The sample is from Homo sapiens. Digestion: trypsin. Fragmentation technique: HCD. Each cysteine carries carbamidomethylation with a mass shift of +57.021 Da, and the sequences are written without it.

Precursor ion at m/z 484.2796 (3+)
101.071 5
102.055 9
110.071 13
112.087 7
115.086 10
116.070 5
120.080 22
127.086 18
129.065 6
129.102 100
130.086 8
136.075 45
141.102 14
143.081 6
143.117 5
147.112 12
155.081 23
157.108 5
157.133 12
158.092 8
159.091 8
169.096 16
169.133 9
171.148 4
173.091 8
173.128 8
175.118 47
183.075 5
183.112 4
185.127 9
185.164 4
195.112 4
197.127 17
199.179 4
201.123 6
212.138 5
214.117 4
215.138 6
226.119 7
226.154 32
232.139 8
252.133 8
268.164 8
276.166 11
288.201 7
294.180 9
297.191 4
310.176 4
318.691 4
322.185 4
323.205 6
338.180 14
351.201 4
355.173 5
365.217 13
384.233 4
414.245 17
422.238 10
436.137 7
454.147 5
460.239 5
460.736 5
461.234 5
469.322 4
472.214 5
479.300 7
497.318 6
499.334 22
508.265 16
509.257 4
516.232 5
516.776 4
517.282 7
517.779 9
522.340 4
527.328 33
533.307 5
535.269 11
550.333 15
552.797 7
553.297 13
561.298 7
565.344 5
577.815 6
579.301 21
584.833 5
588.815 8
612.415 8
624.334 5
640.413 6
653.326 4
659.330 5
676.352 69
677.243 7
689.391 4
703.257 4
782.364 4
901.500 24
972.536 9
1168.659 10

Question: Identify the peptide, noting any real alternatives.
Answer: KGPPVAPKPAWFR (probable)

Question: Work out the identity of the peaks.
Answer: {"112.09": "imm R-NH3", "120.08": "imm F", "157.11": "y1-H2O", "158.09": "y1-NH3", "159.09": "imm W", "169.10": "b2-NH3", "175.12": "y1", "252.13": "int. GPP", "268.16": "int. PVA", "294.18": "int. PPV", "297.19": "int. APK", "322.19": "y2", "323.21": "int. PKP", "351.20": "int. GPPV", "355.17": "int. PAW", "365.22": "int. PPVA", "479.30": "b5", "508.27": "y3", "522.34": "a6", "533.31": "b6-NH3", "550.33": "b6", "579.30": "y4", "584.83": "y10++", "659.33": "y5-NH3", "676.35": "y5", "901.50": "y7", "972.54": "y8", "1168.66": "y10"}

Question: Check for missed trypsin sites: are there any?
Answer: Missed after K1; count 1.

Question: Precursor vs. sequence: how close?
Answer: Expected m/z 484.2821; deviation -5.2 ppm.

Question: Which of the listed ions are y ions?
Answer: y1, y2, y3, y4, y5, y7, y8 and y10.